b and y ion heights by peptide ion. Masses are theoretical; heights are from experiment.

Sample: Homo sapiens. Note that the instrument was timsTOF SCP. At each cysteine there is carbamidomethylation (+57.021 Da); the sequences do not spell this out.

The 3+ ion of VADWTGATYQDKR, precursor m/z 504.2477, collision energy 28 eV
Masse 286.1397 Int. 39 <b3>
Masse 303.2139 Int. 52 <y2>
Masse 355.1850 Int. 100 <y5++>
Masse 405.7089 Int. 54 <y6++>
Masse 469.7382 Int. 82 <y8++>
Masse 520.2620 Int. 71 <y9++>
Masse 546.2994 Int. 38 <y4>
Masse 573.2667 Int. 63 <b5>
Masse 613.3016 Int. 33 <y10++>
Masse 630.2882 Int. 41 <b6>
Masse 670.8151 Int. 31 <y11++>
Masse 706.3337 Int. 56 <y12++>
Masse 709.3628 Int. 39 <y5>
Masse 810.4105 Int. 41 <y6>
Masse 938.4690 Int. 21 <y8>
Masse 1039.5167 Int. 56 <y9>
Masse 1225.5961 Int. 26 <y10>

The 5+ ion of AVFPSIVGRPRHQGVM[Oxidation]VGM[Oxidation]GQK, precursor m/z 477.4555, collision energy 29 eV
Masse 332.1928 Int. 50 <y3>
Masse 415.2340 Int. 74 <b4>
Masse 479.2282 Int. 47 <y4>
Masse 502.2660 Int. 40 <b5>
Masse 536.2497 Int. 100 <y5>
Masse 602.2841 Int. 34 <y11++>
Masse 615.3501 Int. 78 <b6>
Masse 635.3181 Int. 35 <y6>
Masse 1203.5609 Int. 38 <y11>

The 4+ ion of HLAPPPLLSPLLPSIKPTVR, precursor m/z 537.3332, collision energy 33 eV
Masse 258.6501 Int. 100 <b5++>
Masse 322.1874 Int. 28 <b3>
Masse 363.7185 Int. 44 <b7++>
Masse 419.2401 Int. 63 <b4>
Masse 449.2794 Int. 55 <y8++>
Masse 472.2878 Int. 69 <y4>
Masse 600.3828 Int. 66 <y5>
Masse 654.4059 Int. 90 <y12++>
Masse 713.4669 Int. 66 <y6>
Masse 726.4297 Int. 96 <b7>
Masse 800.4988 Int. 44 <y7>
Masse 897.5516 Int. 62 <y8>
Masse 1010.6357 Int. 20 <y9>
Masse 1123.7197 Int. 8 <y10>

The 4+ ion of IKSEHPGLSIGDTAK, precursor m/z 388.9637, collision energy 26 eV
Masse 218.1499 Int. 71 <y2>
Masse 319.1976 Int. 87 <y3>
Masse 346.6899 Int. 7 <b6++>
Masse 375.2007 Int. 96 <b7++>
Masse 431.7427 Int. 74 <b8++>
Masse 434.2245 Int. 87 <y4>
Masse 475.2587 Int. 57 <b9++>
Masse 491.2460 Int. 100 <y5>
Masse 595.3198 Int. 95 <b5>
Masse 604.3301 Int. 72 <y6>
Masse 691.3621 Int. 61 <y7>
Masse 749.3940 Int. 67 <b7>
Masse 861.4677 Int. 77 <y9>
Masse 862.4781 Int. 72 <b8>
Masse 949.5101 Int. 61 <b9>

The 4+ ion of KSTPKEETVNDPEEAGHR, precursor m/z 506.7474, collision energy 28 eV
Masse 312.1779 Int. 38 <y2>
Masse 317.1819 Int. 44 <b3>
Masse 369.1993 Int. 39 <y3>
Masse 398.1908 Int. 77 <y7++>
Masse 400.7111 Int. 46 <b7++>
Masse 414.2347 Int. 46 <b4>
Masse 440.2365 Int. 82 <y4>
Masse 455.7043 Int. 73 <y8++>
Masse 500.7691 Int. 48 <b9++>
Masse 542.3297 Int. 36 <b5>
Masse 557.7906 Int. 61 <b10++>
Masse 562.2599 Int. 34 <y10++>
Masse 569.2791 Int. 100 <y5>
Masse 615.3041 Int. 88 <b11++>
Masse 671.3723 Int. 4 <b6>
Masse 698.3217 Int. 19 <y6>
Masse 728.3517 Int. 55 <b13++>
Masse 795.3744 Int. 35 <y7>
Masse 800.4149 Int. 22 <b7>
Masse 828.3916 Int. 41 <b15++>
Masse 901.4625 Int. 46 <b8>
Masse 910.4013 Int. 34 <y8>
Masse 1000.5309 Int. 57 <b9>
Masse 1024.4442 Int. 13 <y9>
Masse 1114.5739 Int. 31 <b10>

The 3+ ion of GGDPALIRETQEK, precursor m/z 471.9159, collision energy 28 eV
Masse 230.0771 Int. 13 <b3>
Masse 276.1554 Int. 18 <y2>
Masse 395.7063 Int. 29 <y6++>
Masse 404.2140 Int. 26 <y3>
Masse 452.2484 Int. 32 <y7++>
Masse 455.2431 Int. 15 <b9++>
Masse 505.2617 Int. 13 <y4>
Masse 508.7904 Int. 36 <y8++>
Masse 511.2511 Int. 7 <b6>
Masse 544.3090 Int. 55 <y9++>
Masse 592.8353 Int. 100 <y10++>
Masse 634.3043 Int. 15 <y5>
Masse 634.3175 Int. 15 <b12++>
Masse 650.3488 Int. 22 <y11++>
Masse 678.8595 Int. 9 <y12++>
Masse 790.4053 Int. 15 <y6>
Masse 903.4894 Int. 11 <y7>
Masse 1016.5735 Int. 15 <y8>
Masse 1087.6106 Int. 16 <y9>

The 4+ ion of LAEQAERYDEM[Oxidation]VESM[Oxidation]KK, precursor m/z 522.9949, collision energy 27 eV
Masse 275.2078 Int. 74 <y2>
Masse 314.1711 Int. 49 <b3>
Masse 422.2432 Int. 58 <y3>
Masse 442.2296 Int. 58 <b4>
Masse 442.7144 Int. 100 <y7++>
Masse 481.2405 Int. 59 <b8++>
Masse 507.2357 Int. 71 <y8++>
Masse 509.2752 Int. 67 <y4>
Masse 538.7540 Int. 67 <b9++>
Masse 603.2753 Int. 63 <b10++>
Masse 638.3178 Int. 65 <y5>
Masse 676.7930 Int. 94 <b11++>
Masse 737.3862 Int. 55 <y6>
Masse 788.8527 Int. 87 <y12++>
Masse 798.4105 Int. 19 <b7>
Masse 824.3713 Int. 56 <y13++>
Masse 884.4216 Int. 24 <y7>
Masse 888.4006 Int. 28 <y14++>

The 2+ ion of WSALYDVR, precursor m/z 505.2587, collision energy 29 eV
Masse 274.1186 Int. 38 <b2>
Masse 274.1874 Int. 25 <y2>
Masse 345.1557 Int. 49 <b3>
Masse 389.2143 Int. 38 <y3>
Masse 458.2398 Int. 28 <b4>
Masse 552.2776 Int. 19 <y4>
Masse 665.3617 Int. 100 <y5>
Masse 736.3301 Int. 47 <b6>
Masse 736.3988 Int. 80 <y6>
Masse 823.4308 Int. 40 <y7>

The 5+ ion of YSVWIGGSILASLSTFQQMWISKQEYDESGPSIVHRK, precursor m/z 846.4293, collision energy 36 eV
Masse 251.1026 Int. 57 <b2>
Masse 270.1743 Int. 78 <y4++>
Masse 350.1711 Int. 27 <b3>
Masse 440.2728 Int. 40 <y3>
Masse 447.2694 Int. 95 <y8++>
Masse 490.7854 Int. 94 <y9++>
Masse 536.2504 Int. 31 <b4>
Masse 539.3412 Int. 84 <y4>
Masse 555.3067 Int. 71 <y10++>
Masse 649.3344 Int. 49 <b5>
Masse 706.3559 Int. 37 <b6>
Masse 763.3774 Int. 53 <b7>
Masse 836.5101 Int. 92 <y7>
Masse 850.4094 Int. 79 <b8>
Masse 886.9500 Int. 100 <y15++>
Masse 930.4659 Int. 51 <y16++>
Masse 963.4935 Int. 60 <b9>
Masse 980.5636 Int. 33 <y9>
Masse 987.0080 Int. 37 <y17++>
Masse 1076.5775 Int. 38 <b10>
Masse 1080.0476 Int. 39 <y18++>
Masse 1147.6146 Int. 17 <b11>
Masse 1209.5972 Int. 15 <y20++>
Masse 1234.6466 Int. 43 <b12>